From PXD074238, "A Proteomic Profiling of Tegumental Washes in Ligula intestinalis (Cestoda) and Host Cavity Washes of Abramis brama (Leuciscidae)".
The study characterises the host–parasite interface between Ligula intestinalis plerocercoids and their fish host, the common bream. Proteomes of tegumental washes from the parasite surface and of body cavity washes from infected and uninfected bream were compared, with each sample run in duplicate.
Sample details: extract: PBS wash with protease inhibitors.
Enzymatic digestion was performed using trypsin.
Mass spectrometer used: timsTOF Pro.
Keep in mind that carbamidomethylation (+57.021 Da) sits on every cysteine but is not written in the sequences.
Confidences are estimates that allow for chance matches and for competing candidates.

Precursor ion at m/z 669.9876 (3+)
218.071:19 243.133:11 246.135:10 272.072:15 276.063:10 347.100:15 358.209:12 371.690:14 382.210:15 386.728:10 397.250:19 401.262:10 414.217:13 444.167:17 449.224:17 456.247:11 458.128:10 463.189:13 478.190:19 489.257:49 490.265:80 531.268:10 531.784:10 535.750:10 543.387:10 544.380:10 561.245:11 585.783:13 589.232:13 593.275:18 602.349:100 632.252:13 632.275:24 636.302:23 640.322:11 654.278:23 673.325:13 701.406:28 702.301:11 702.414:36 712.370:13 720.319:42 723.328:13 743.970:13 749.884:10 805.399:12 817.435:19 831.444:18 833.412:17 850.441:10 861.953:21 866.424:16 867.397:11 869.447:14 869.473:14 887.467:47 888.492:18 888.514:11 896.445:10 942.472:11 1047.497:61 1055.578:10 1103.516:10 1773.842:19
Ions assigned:
* 347.100 = CGE internal
* 489.257 = y(3)
* 602.349 = y(4)
* 632.252 = b(5)-NH3
* 636.302 = y(10)-NH3^2+
* 701.406 = y(5)
* 702.301 = b(6)-H2O
* 720.319 = b(6)
* 833.412 = b(7)
* 869.473 = y(7)-H2O
* 887.467 = y(7)
* 1047.497 = y(8)
Possible identities:
  QYLEDALQCGEVIWQR [90%]
Explained intensity: 35%
Bond coverage: 7 of 15
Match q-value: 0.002
Precursor neutral mass: 2006.941 Da